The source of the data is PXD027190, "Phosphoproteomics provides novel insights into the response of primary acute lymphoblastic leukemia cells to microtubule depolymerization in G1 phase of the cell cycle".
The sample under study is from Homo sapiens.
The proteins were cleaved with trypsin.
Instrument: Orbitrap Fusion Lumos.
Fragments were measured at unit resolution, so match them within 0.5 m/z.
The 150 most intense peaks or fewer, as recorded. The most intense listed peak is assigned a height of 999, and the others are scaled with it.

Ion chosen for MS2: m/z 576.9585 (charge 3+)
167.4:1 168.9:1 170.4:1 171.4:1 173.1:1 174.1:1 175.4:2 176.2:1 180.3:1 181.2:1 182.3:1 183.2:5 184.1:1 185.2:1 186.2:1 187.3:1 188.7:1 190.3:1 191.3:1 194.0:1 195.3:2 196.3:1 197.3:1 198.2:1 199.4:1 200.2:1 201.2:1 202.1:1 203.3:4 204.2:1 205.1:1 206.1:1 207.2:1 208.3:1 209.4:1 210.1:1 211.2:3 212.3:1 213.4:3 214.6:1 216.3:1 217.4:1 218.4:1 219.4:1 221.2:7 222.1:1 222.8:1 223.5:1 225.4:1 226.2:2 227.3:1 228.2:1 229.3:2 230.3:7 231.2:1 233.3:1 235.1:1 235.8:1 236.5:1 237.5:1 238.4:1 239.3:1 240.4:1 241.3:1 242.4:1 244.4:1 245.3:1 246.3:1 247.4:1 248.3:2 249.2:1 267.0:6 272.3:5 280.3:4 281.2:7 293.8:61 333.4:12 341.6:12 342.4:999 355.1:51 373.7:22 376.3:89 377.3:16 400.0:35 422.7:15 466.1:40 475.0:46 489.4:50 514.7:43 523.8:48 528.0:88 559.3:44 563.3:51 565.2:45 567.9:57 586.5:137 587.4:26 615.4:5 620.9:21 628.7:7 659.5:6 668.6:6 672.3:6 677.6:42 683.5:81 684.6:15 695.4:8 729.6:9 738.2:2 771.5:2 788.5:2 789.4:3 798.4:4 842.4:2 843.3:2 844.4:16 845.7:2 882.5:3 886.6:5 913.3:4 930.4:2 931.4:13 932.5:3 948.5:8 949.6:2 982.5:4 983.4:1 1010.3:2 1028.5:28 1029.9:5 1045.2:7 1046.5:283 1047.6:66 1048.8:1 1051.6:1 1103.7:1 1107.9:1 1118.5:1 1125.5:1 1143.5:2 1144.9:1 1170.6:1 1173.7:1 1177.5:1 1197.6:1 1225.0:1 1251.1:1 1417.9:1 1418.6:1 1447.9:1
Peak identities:
  293.8 y3^2
  342.4 y4^2
  373.7 b6-H3PO4^2
  376.3 y1
  400.0 y5^2
  475.0 b8-H3PO4^2
  489.4 y2
  514.7 b8-H2O^2
  563.3 b9-H2O^2
  586.5 y3
  587.4 y3 13C
  620.9 b10^2
  677.6 b11^2
  683.5 y4
  684.6 y4 13C
  1028.5 b8-H2O
  1046.5 b8
  1047.6 b8 13C
Candidates:
#1 (+229.16)-FS(+79.97)AGGDSDPPLK(+229.16) [99%]
Modified residues: a TMT 6/10/11-plex tag on the N-terminus, phosphorylation on S2 and a TMT 6/10/11-plex tag on K12
Calculated monoisotopic mass: 1727.8537 Da
Precursor error: -0.0 ppm
Backbone bonds with an ion: 5 of 11
Observed mass: 1727.854 Da
Order not fixed by the main ion series: F1-S7